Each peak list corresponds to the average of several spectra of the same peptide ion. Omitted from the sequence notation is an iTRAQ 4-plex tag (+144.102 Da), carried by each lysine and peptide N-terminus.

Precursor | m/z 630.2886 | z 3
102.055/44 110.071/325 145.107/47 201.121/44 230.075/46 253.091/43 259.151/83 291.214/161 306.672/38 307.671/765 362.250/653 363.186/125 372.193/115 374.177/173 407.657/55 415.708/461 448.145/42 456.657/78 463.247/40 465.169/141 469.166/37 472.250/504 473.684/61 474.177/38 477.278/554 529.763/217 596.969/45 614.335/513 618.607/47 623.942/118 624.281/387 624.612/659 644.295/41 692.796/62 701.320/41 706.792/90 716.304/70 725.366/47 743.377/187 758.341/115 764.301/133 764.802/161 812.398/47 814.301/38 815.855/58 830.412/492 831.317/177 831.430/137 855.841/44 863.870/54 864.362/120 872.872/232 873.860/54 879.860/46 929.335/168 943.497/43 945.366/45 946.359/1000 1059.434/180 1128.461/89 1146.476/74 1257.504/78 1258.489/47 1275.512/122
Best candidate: NDNNNDDISEHDAK 0.99
PTMs: only the fixed ones
Theoretical neutral mass: 1887.8438 Da
Intensity explained: 85%
Fragment annotation: b7 = 946.359 | y4++ = 307.671 | p-NH3+++ = 624.612 | y2 = 362.250 | y3 = 477.278 | y4 = 614.335 | y7++ = 472.250 | y6 = 830.412 | y6++ = 415.708 | p-H2O+++ = 624.281 | imm(H) = 110.071 | y8++ = 529.763 | y5 = 743.377 | b8 = 1059.434 | b2 = 374.177 | b7-NH3 = 929.335 | y1 = 291.214 | b12++ M+1 = 764.802 | b12++ = 764.301 | y5-H2O++ = 363.186 | b10 = 1275.512 | y12++ = 758.341 | y5++ = 372.193 | b11++ = 706.792 | b9-H2O = 1128.461 | b1 = 259.151 | b10-H2O = 1257.504 | b9 = 1146.476 | b5 = 716.304 | y13++ = 815.855 | cleaved tag = 145.107 | b10-NH3 = 1258.489 | y5-H2O = 725.366 | y6-H2O = 812.398 | DN internal = 230.075 | IS internal = 201.121 | imm(E) = 102.055 | HD internal = 253.091 | y7 = 943.497 | y10++ = 644.295 | y11++ = 701.320 | y7-H2O++ = 463.247 | b6-NH3 = 814.301 | SEHD internal = 469.166

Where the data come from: Sample species: Plasmodium falciparum. Fragmentation used: HCD.